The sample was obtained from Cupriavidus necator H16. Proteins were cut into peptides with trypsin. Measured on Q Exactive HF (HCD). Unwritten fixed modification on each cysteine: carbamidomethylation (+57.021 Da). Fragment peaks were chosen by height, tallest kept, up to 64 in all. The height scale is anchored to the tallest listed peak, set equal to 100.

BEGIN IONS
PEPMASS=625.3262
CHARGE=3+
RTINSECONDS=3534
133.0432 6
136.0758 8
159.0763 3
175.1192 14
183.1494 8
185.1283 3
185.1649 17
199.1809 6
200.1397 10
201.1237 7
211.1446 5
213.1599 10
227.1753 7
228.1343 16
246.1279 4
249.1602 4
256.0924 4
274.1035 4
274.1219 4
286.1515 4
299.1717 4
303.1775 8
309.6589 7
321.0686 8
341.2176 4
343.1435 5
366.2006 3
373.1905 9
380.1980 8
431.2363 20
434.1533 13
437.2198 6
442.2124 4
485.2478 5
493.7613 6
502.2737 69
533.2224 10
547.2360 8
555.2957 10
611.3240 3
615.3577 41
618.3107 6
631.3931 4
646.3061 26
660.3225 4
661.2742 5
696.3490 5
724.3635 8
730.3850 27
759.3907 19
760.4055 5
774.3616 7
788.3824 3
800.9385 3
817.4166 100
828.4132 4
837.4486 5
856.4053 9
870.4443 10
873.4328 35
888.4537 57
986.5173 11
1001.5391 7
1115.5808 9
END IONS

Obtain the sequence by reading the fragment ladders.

For the precursor at m/z 625.3262 in charge state 3+, the neutral mass is 1872.957 Da.

y series read C-terminus first; origin at water plus a proton (19.018):
y1 175.1192: +156.1014 = R
y2 303.1775: +128.0583 = Q
y3 431.2363: +128.0588 = Q
y4 502.2737: +71.0374 = A
y5 615.3577: +113.0840 = L/I
y6 730.3850: +115.0273 = D
y7 817.4166: +87.0316 = S
y8 888.4537: +71.0371 = A
y9 1001.5391: +113.0854 = L/I
y10 1115.5808: +114.0417 = N
Last y ion to whole peptide (MH+): 758.38 = a gap (residues unknown)

Here is the b series, read from the N-terminus and starting from a proton (1.007):
b2 213.1599: +212.1526 = maybe L/I + V; order not shown
b3 373.1905: +160.0306 = C(+57.02)
b4 533.2224: +160.0319 = C(+57.02)
b5 646.3061: +113.0837 = L/I
b6 759.3907: +113.0846 = L/I
b7 873.4328: +114.0421 = N
b8 986.5173: +113.0845 = L/I

Sequence with mass gaps: <212.1526>CCLLNLASDLAQQR. L stands for leucine or isoleucine, which have the same mass.

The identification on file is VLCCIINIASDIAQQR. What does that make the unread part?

VL weighs 212.152, for the gap of 212.1526.
Its calculated mass is 1872.955 Da, and the precursor gives 1872.957.

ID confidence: 0.99
Ions assigned: y1 at 175.12, y2 at 303.18, y3 at 431.24, y4 at 502.27, y5 at 615.36, y6 at 730.39, y7 at 817.42, y8 at 888.45, y9 at 1001.54, y10 at 1115.58, b2 at 213.16, b3 at 373.19, b4 at 533.22, b5 at 646.31, b6 at 759.39, b7 at 873.43, b8 at 986.52, y2-17 at 286.15, y4-17 at 485.25, y8-18 at 870.44, b7-17 at 856.41, a2 at 185.16, a5 at 618.31, int. AS at 159.08, int. IA at 185.13, int. II-28 at 199.18, int. IN-28 at 200.14, int. II at 227.18, int. IN at 228.13, int. LC-28 at 246.13, int. ASD-18 at 256.09, int. ASD at 274.10, int. LC at 274.12, int. NIA at 299.17, int. CC at 321.07, int. IIN at 341.22, int. LCC at 434.15, int. LCCI at 547.24, imm(C(cam)) at 133.04